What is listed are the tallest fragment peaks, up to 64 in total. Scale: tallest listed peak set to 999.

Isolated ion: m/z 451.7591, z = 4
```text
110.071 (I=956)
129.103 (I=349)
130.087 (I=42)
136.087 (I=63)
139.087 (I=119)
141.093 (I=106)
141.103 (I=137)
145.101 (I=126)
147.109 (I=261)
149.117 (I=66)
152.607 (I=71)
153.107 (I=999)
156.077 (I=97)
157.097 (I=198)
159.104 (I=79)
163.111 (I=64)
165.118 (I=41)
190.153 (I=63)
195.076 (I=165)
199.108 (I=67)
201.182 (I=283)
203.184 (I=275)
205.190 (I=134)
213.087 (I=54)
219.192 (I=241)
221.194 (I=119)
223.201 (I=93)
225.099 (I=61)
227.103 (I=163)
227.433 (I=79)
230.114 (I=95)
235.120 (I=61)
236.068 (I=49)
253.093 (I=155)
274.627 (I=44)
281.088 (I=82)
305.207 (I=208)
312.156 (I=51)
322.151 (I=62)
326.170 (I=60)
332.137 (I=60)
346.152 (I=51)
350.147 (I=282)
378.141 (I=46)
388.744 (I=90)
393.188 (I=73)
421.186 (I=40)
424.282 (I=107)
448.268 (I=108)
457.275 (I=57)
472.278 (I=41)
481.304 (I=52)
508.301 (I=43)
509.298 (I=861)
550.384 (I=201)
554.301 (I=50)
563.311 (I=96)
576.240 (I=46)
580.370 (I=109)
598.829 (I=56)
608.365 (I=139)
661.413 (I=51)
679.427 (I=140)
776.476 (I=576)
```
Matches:
- (+304.21)-FGVAPDHPEVK(+304.21) (prob. 0.99)
Chemical formula: C69[13C]14H130N20[15N]2O22
Mass error: -3.7 ppm
Cleavages seen: 7 of 10
Neutral mass: 1803.007 Da
Order not fixed by the main ion series: F1-G2, A4-P5, V10-K11
Identified fragments: 110.071 is H immonium, 509.298 is b2, 776.476 is b5, 350.147 is internal PDH, 550.384 is y2, 679.427 is y3, 608.365 is b3, 580.370 is a3, 448.268 is y5-18^2, 424.282 is a1, 563.311 is b8^2, 388.744 is y4^2, 326.170 is internal PEV, 457.275 is y5^2, 598.829 is y8^2, 481.304 is a2, 661.413 is y3-18, 554.301 is b8-18^2, 576.240 is internal PDHPE

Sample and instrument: Material from Capra hircus was analysed. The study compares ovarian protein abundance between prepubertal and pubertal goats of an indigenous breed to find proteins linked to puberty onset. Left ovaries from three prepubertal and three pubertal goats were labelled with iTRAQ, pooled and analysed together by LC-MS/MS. Recorded for this sample: strain: Anhui white goat; material: ovary; itraq mix: prepubertal and pubertal ovaries. The proteins underwent trypsin digestion. Instrument: Q Exactive HF.